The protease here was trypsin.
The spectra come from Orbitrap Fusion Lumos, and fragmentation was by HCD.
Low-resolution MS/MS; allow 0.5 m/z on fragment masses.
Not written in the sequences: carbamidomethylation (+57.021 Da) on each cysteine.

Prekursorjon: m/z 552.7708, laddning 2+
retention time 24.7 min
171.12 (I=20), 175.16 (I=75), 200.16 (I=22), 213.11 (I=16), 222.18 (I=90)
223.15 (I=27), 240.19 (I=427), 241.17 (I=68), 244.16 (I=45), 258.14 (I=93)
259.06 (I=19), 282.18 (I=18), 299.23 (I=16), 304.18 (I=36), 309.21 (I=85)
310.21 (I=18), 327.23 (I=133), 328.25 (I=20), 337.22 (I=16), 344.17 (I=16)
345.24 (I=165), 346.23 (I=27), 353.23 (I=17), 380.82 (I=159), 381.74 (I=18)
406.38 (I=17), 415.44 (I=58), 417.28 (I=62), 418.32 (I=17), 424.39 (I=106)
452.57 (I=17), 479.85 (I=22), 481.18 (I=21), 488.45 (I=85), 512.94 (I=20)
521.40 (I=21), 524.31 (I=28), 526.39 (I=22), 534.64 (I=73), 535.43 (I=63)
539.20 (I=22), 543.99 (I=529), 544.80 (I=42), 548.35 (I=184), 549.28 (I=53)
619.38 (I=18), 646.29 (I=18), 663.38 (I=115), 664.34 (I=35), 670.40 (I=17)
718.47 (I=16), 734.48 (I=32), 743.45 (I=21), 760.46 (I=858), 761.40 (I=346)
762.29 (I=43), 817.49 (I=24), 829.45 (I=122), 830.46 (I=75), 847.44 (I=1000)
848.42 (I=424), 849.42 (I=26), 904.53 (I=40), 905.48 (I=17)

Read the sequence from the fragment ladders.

Neutral mass 1103.527 Da (precursor m/z 552.7708, 2+).

y series, reading in from the C-terminus, initial value water plus a proton (19.018):
y1 175.16: +156.14 = R
y2 304.18: +129.02 = E
y3 417.28: +113.10 = L/I
y4 548.35: +131.07 = M
y5 663.38: +115.03 = D
y6 760.46: +97.08 = P
y7 847.44: +86.98 = S
Final y -> MH+: 257.09 = a gap (could be A + W, or C(+57.02) + P, or E + K/Q, or R + T, in either order)

For the b series, read from the N-terminus and start from a proton (1.007):
b2 258.14: +257.13 = a gap (could be A + W, or C(+57.02) + P, or E + K/Q, or R + T, in either order)
b3 345.24: +87.10 = S

That gives <gap 257.13>SPDMLER; these steps do not settle the rest. L is written for L/I.

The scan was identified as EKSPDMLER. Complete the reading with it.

Gap 257.13 -> EK (257.138)
Total: 1103.528 Da calculated, 1103.527 Da from the precursor.

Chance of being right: 99%
Fragment assignments: 175.16 y1 | 240.19 b2-H2O | 258.14 b2 | 304.18 y2 | 327.23 b3-H2O | 345.24 b3 | 380.82 y6²⁺ | 417.28 y3 | 418.32 y3+i | 424.39 y7²⁺ or b4-H2O | 488.45 y8²⁺ | 539.20 b5-H2O | 543.99 prec-H2O²⁺ | 548.35 y4 | 549.28 y4+i | 663.38 y5 | 664.34 y5+i | 743.45 y6-NH3 | 760.46 y6 | 761.40 y6+i | 829.45 y7-H2O | 847.44 y7 | 848.42 y7+i